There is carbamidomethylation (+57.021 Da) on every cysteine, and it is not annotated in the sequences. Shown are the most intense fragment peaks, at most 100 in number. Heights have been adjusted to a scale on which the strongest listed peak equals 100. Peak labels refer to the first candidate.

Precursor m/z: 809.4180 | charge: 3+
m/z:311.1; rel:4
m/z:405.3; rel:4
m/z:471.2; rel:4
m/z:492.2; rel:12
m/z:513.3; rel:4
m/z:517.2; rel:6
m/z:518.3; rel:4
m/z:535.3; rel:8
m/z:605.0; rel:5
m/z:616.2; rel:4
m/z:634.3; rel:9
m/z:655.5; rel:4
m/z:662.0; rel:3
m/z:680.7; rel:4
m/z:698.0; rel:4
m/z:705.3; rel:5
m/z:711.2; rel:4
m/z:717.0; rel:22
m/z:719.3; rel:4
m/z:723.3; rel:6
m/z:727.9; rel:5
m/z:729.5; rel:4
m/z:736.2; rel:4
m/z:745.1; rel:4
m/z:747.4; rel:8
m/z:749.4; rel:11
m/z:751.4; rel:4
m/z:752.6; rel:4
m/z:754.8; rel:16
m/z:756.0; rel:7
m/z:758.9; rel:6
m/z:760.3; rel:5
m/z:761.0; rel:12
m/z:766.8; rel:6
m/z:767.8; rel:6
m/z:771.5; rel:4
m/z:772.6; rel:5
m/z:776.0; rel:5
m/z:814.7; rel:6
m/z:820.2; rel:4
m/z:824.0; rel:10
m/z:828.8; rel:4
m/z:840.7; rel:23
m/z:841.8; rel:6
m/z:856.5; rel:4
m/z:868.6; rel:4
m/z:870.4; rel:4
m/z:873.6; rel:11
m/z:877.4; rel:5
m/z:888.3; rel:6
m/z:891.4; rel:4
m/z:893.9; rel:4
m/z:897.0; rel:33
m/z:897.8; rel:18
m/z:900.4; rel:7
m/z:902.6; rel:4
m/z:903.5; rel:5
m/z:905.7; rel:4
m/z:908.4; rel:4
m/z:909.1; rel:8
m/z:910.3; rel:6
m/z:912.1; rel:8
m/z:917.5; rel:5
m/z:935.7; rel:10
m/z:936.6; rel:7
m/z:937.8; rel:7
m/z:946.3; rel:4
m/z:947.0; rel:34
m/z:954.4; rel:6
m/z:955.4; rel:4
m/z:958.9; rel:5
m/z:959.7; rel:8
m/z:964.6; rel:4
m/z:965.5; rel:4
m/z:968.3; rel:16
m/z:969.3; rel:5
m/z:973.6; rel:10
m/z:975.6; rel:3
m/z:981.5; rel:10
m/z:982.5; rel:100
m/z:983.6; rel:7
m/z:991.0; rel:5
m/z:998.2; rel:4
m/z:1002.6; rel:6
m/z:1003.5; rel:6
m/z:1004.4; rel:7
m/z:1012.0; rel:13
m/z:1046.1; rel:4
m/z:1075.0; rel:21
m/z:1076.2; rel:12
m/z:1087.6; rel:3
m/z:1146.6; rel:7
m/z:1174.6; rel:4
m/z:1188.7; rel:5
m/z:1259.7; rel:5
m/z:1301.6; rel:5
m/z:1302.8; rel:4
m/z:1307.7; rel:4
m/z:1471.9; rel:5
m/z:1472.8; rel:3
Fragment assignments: 492.2 is y4, 1146.6 is y10, 1259.7 is y11 +L, 723.3 is y12++ +W, 840.7 is y14++ +AY, 897.0 is y15++ +L, 982.5 is y17++ +AV, 1046.1 is y18++ +K, 1075.0 is y19++ +G, 717.0 is y19+++, 535.3 is b5, 634.3 is b6 +V, 747.4 is b7 +L, 981.5 is b9 +AY, 776.0 is b13++, 968.3 is b17++, 1012.0 is b18++ +S, 749.4 is y20-H2O+++ or y20-NH3+++
Candidate: YDGKAVLAYWLNRSPSISKEE
Posterior probability: 98%
Other candidates: none close
Calculated mass: 2425.2278 Da; Error: +1.8 ppm; Intensity explained: 39%; Backbone bonds with an ion: 12 of 20; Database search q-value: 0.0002; Protein match: Probable ATP-citrate synthase subunit 2 (SPAC22A12.16, O13907); Organism: Schizosaccharomyces pombe; Observed mass: 2425.232 Da; Order taken from the database: Y1-D2, A8-Y9, N12-R13, S14-I17, K19-E21

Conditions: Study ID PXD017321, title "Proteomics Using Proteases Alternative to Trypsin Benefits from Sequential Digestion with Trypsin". Taxonomy: Schizosaccharomyces pombe OY26. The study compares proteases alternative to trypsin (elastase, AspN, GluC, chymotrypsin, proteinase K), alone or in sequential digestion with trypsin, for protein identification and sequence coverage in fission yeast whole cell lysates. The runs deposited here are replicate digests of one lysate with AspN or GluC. Sample details: strain: oy26; material: whole cell lysate; extract: in-gel digest with GluC. Peptides were generated by digestion with Glu-C. Note that the data were acquired on LTQ Orbitrap Elite with CID fragmentation. Low-resolution MS/MS; allow 0.5 m/z on fragment masses.